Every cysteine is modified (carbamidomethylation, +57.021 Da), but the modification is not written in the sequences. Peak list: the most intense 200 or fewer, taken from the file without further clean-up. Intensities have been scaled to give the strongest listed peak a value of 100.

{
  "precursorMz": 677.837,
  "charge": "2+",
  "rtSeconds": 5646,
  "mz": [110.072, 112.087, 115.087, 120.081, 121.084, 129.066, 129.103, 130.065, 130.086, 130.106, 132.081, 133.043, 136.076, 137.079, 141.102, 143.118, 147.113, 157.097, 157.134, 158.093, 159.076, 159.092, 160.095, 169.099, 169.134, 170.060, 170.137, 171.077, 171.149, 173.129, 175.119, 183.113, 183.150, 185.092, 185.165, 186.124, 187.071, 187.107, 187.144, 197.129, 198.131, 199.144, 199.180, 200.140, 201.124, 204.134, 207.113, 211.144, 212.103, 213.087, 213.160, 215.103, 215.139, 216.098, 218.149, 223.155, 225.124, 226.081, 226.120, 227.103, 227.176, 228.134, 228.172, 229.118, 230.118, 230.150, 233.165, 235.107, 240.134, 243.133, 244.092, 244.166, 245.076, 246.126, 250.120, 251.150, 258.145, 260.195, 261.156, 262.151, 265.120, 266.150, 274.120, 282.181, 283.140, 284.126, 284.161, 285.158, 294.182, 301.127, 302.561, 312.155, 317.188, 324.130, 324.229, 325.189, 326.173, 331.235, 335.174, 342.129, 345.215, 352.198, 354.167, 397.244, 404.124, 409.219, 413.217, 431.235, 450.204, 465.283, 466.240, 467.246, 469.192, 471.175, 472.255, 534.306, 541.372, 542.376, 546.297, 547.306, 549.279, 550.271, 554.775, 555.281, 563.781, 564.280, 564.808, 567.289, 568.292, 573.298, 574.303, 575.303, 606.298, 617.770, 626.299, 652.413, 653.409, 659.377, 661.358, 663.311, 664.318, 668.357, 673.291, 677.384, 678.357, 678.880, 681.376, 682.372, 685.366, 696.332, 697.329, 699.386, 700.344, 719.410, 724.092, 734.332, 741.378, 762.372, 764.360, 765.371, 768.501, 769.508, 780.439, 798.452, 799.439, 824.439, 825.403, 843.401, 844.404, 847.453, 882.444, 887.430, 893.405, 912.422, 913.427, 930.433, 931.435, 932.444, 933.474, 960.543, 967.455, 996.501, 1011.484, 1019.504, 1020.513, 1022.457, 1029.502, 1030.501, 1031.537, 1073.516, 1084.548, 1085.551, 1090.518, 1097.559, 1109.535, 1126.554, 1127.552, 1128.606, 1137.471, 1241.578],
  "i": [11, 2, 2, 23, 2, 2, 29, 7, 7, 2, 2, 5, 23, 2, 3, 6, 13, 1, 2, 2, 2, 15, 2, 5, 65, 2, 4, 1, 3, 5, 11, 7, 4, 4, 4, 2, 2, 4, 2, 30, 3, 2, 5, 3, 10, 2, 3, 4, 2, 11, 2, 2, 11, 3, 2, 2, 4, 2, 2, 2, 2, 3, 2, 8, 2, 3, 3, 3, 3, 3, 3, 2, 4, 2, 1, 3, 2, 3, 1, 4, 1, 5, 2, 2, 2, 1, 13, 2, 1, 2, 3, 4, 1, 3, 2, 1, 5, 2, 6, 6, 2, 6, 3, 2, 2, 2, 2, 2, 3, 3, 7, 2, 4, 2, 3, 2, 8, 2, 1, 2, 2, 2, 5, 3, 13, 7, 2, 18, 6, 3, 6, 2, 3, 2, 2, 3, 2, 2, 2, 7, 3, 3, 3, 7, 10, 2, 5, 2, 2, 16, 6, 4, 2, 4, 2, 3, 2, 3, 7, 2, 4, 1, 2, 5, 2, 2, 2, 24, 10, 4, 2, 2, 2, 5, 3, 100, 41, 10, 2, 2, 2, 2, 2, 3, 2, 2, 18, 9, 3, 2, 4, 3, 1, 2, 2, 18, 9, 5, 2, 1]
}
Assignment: LDPVSFETGFSR
Certainty: almost certain, 99%
PTMs: none | Elemental formula: C61H91N15O20 | Theoretical neutral mass: 1353.6565 Da | Share of listed intensity explained: 40% | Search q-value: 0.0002 | Source protein: Apolipophorin (GEV33_014302, A0A8J6LD42) | Location: 1758-1769 | Organism: Tenebrio molitor | Precursor neutral mass: 1353.659 Da | Order not shown by the fragments: none
Identified fragments:
930.433 → y8+
931.435 → y8+ isotope
843.401 → y7+
120.081 → imm. F
1029.502 → y9+
567.289 → y5+
1126.554 → y10+
696.332 → y6+
563.781 → y10++
284.161 → internal-PVS
175.119 → y1+
932.444 → y8+ 2nd isotope
201.124 → a2+
844.404 → y7+ isotope
1127.552 → y10+ isotope
1030.501 → y9+ isotope
229.118 → b2+
466.240 → y4+
564.280 → y10++ isotope
568.292 → y5+ isotope
697.329 → y6+ isotope
326.173 → b3+
912.422 → y8-H2O+
266.150 → internal-PVS-H2O
554.775 → y10-H2O++
312.155 → internal-DPV
262.151 → y2+
555.281 → y10-H2O++ isotope
913.427 → y8-H2O+ isotope
549.279 → y5-H2O+
158.093 → y1-NH3+
1011.484 → y9-H2O+
467.246 → y4+ isotope
121.084 → imm. F isotope
409.219 → y3+
1109.535 → y10-NH3+
112.087 → imm. R-NH3
1241.578 → y11+

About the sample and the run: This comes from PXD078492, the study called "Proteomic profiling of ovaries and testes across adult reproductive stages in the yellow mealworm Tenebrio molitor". The sample is from Tenebrio molitor. Sample conditions: material: ovary; time: 1 days post-eclosion. Digest: trypsin. Which instrument and fragmentation? Q Exactive HF and HCD.